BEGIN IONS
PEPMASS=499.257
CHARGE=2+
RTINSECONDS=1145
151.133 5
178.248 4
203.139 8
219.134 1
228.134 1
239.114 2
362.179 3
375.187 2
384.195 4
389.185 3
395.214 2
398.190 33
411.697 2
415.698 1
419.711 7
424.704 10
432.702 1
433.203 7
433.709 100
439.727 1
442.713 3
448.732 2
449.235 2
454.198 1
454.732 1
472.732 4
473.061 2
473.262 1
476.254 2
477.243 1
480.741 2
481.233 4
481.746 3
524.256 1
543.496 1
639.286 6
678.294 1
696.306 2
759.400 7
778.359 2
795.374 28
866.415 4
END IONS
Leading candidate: THREDGVAL
P(correct): 0.99
Modified residues: none | Elemental formula: C41H68N14O15 | Calculated monoisotopic mass: 996.4989 Da | Bond coverage: 8 of 8 | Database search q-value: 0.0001 | Precursor neutral mass: 996.499 Da | Order taken from the database: none
Annotated peaks: y2 = 203.139 | y7 = 759.400 | y8++ = 448.732 | b2 = 239.114 | b3 = 395.214 | b4 = 524.256 | b5 = 639.286 | b6 = 696.306 | b7 = 795.374 | b7++ = 398.190 | b8 = 866.415 | b8++ = 433.709 | y8-H2O++ = 439.727 | b6-H2O = 678.294 | b7-H2O++ = 389.185 | b8-H2O++ = 424.704 | int(GVA) = 228.134

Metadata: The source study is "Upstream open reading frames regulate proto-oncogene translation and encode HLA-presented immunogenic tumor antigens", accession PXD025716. The sample comes from Homo sapiens. No protease digestion was performed before the peptides were measured. Fragment ions were generated by CID.